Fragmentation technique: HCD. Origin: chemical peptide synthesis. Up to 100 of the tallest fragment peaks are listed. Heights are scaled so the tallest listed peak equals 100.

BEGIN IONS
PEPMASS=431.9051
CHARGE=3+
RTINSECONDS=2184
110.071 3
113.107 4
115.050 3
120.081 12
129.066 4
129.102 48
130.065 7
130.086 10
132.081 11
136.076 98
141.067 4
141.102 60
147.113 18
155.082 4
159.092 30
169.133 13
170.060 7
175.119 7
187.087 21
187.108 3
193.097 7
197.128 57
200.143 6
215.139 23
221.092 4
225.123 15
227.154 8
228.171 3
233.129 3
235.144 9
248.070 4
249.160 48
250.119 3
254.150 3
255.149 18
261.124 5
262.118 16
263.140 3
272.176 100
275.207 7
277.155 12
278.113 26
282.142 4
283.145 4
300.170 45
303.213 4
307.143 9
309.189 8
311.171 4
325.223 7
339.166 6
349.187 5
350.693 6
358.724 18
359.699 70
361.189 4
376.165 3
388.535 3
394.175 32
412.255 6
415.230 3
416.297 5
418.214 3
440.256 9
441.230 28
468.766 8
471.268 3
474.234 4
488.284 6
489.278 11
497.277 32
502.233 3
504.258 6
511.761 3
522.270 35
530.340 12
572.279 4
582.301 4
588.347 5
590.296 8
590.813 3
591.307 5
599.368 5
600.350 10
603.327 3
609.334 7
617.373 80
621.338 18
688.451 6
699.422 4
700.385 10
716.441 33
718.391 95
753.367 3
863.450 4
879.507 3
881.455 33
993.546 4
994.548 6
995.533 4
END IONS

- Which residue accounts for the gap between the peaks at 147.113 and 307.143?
  Observed 160.030, residue mass 160.031, matched to cysteine (C) with carbamidomethylation.

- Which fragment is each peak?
  y_1	147.113
y_2	307.143
y_3	394.175
y_4	522.270
y_5	621.338
y_5 2+	311.171
y_6	718.391
y_6 2+	359.699
y_7	881.455
y_7 2+	441.230
y_9 2+	590.813
b_2	300.170
y_1-H2O	129.102
y_1-NH3	130.086
y_3-H2O	376.165
y_4-H2O	504.258
y_5-H2O	603.327
y_6-H2O	700.385
y_6-H2O 2+	350.693
y_7-H2O	863.450
y_9-NH3 2+	582.301
a_2	272.176
internal PV-CO	169.133
internal PV	197.128
internal VK	228.171
internal YP-CO	233.129
internal SC[Carbamidomethyl]	248.070
internal IY-CO	249.160
internal YP	261.124
internal IY	277.155
internal PVK	325.223
internal PVKS	412.255
internal YPVK	488.284
Imm-Y	136.076
Imm-W	159.092

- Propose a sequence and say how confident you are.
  {"LWIYPVKSC[Carbamidomethyl]K": 0.99}

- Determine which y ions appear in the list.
  y1, y2, y3, y4, y5, y6, y7 and y9.

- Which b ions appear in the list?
  b2.

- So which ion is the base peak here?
  Peak m/z 272.176 -> a_2: the first 2 residues (LW), charge 1+, minus CO.